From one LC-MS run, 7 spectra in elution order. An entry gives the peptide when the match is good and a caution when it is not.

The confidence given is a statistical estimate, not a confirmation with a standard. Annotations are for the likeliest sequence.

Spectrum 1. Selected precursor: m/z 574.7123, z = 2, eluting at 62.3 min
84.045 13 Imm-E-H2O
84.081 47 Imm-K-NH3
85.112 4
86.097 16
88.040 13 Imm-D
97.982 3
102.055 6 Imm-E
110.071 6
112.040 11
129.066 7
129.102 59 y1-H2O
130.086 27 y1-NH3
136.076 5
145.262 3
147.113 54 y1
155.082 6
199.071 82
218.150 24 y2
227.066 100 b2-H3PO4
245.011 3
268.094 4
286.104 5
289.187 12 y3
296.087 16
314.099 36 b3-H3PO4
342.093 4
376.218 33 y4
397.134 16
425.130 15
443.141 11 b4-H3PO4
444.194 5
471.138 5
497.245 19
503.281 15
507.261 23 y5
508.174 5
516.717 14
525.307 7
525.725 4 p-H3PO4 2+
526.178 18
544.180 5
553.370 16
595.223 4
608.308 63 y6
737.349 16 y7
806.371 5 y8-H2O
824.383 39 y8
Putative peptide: [+42.0106]-S[+79.9663]DSETMSAAK
Chance of being right: 0.98
Elemental formula: C41H70N11O23PS | Share of listed intensity explained: 65% | Stretches of unproven order: S1-D2

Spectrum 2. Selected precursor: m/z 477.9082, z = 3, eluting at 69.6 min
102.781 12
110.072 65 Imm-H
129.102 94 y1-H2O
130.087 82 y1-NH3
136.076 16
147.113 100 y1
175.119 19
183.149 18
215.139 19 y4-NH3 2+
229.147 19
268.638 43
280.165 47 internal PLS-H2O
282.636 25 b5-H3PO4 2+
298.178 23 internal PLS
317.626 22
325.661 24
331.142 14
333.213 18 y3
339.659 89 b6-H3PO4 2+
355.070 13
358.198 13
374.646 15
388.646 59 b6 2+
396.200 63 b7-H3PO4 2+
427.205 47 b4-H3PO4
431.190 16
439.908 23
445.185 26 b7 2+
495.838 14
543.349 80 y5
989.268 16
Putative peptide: RSS[+79.9663]NHNLPLSVK
Chance of being right: 0.50
Alternatives: RS[+79.9663]SNHNLPLSVK (prob. 0.50)
These differ only in where the modification sits.

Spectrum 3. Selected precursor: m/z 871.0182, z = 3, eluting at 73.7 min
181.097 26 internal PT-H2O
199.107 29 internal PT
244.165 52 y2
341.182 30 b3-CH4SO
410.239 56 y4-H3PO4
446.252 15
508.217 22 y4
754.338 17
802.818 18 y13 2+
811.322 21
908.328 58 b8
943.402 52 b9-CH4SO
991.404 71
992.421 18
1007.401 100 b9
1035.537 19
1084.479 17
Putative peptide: KM[+15.9949]EDSEDGVPTYC[+57.0215]SNDMKPS[+79.9663]PK
Chance of being right: 0.60
Alternatives: none of these (prob. 0.40)

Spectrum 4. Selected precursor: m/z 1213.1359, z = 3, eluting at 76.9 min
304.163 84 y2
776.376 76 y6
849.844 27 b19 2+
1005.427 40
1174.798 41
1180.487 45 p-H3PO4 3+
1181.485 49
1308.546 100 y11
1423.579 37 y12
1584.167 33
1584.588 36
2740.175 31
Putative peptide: SSAGAGGGGGC[+57.0215]VADRGEHDS[+79.9663]SFDDSTDNDLTEEER
Chance of being right: 0.30
Alternatives: SSAGAGGGGGC[+57.0215]VADRGEHDSS[+79.9663]FDDSTDNDLTEEER (prob. 0.25); none of these (prob. 0.45)
These differ only in where the modification sits.

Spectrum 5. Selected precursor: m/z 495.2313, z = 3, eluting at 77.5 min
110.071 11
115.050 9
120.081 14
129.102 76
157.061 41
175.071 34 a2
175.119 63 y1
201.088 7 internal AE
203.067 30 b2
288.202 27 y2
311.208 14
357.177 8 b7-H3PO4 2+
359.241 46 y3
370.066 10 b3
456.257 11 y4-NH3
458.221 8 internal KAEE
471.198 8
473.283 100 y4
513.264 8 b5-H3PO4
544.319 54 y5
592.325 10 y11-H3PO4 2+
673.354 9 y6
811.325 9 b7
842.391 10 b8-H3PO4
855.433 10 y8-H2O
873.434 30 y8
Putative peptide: SDS[+79.9663]LKAEEANALR
Chance of being right: 0.98
Elemental formula: C57H99N18O26P | Share of listed intensity explained: 74% | Stretches of unproven order: S1-D2, L4-K5, A6-E7

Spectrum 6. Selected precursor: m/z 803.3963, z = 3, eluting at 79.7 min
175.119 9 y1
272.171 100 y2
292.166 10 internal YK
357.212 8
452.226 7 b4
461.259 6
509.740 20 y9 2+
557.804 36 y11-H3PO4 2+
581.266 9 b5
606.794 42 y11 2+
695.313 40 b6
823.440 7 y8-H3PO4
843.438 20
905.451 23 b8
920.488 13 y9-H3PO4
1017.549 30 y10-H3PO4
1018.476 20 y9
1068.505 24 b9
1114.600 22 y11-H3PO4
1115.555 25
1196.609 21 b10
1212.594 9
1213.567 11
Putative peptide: VSQHENPLYKPPPPIASNS[+79.9663]PR
Chance of being right: 0.90
Alternatives: VSQHENPLYKPPPPIAS[+79.9663]NSPR (prob. 0.10)
These differ only in where the modification sits.
Elemental formula: C104H163N30O34P | Share of listed intensity explained: 84% | Stretches of unproven order: V1-H4, P7-L8, P13-S19

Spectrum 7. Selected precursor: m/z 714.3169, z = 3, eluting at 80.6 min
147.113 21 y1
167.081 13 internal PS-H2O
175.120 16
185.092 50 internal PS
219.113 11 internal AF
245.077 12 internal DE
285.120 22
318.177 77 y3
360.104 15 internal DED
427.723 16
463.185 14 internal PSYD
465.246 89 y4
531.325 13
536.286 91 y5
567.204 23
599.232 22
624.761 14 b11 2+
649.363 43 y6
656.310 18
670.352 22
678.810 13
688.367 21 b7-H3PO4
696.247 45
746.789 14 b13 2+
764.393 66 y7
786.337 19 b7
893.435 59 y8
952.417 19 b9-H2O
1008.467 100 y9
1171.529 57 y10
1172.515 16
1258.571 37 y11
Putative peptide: KKSSTSS[+79.9663]PSYDEDIAFGNK
Chance of being right: 0.40
Alternatives: KKSS[+79.9663]TSSPSYDEDIAFGNK (prob. 0.15); KKS[+79.9663]STSSPSYDEDIAFGNK (prob. 0.15); KKSSTS[+79.9663]SPSYDEDIAFGNK (prob. 0.10); none of these (prob. 0.20)
These differ only in where the modification sits.

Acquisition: The sample analysed here came from Caenorhabditis elegans. The sample: material: whole animals, neuronal proteins labelled by TurboID; genotype: pan-neuronal pkc-1(A160E) gain of function; pan-neuronal TurboID; time: young adult; extract: streptavidin-enriched proteins, phosphopeptides. Protein digestion was performed with trypsin. Fragmentation was carried out by HCD, with Q Exactive HF as the instrument.